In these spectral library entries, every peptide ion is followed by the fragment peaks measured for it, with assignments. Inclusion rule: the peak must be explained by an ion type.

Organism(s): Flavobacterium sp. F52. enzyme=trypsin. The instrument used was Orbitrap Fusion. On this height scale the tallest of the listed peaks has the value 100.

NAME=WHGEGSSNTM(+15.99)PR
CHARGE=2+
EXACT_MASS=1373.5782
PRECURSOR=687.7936
324.146   62 = b_2
381.167   11 = b_3
482.212   4 = a_4
503.222   4 = y_4-NH3
510.207   11 = b_4
562.759   3 = y_11-CH4SO^2
594.755   100 = y_11^2
617.263   4 = y_5-NH3
634.296   4 = y_5
654.264   8 = b_6
655.796   38 = parent-CH4SO^2
678.788   35 = parent-H2O^2
679.284   99 = parent-NH3^2
721.325   4 = y_6
808.361   4 = y_7
865.378   21 = y_8
987.448   25 = y_10-CH4SO
994.415   3 = y_9
1051.447   69 = y_10
$$$$
Reliability: 0.99

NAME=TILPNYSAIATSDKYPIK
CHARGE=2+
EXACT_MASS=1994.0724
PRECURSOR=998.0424
212.105   3 = int(PN)
215.140   4 = b_2
357.251   14 = y_3
520.317   4 = y_4
646.318   5 = int(PNYSAI)
648.411   3 = y_5
684.373   6 = b_6-H2O
685.345   3 = b_6-NH3
702.384   5 = b_6
789.415   3 = b_7
825.924   3 = y_15-NH3^2
834.430   100 = y_15^2
850.467   3 = y_7
890.975   21 = y_16^2
989.031   5 = parent-H2O^2
1022.552   2 = y_9
1023.554   3 = y_9 13C
1275.680   3 = y_12-H2O
$$$$
Reliability: 0.99

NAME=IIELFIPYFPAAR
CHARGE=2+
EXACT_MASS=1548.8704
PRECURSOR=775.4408
227.177   1 = b_2
243.134   1 = int(IE)
356.217   20 = b_3
374.244   3 = int(LFI)
390.202   7 = int(ELF)
414.242   3 = y_4
441.306   2 = a_4
467.764   1 = y_8^2
469.301   16 = b_4
503.285   17 = int(IELF)
561.316   1 = y_5
588.371   8 = a_5
616.368   34 = b_5
701.456   3 = a_6
724.370   2 = y_6
729.454   8 = b_6
821.425   100 = y_7
934.510   22 = y_8
1081.581   15 = y_9
1194.661   3 = y_10
$$$$
Reliability: 0.99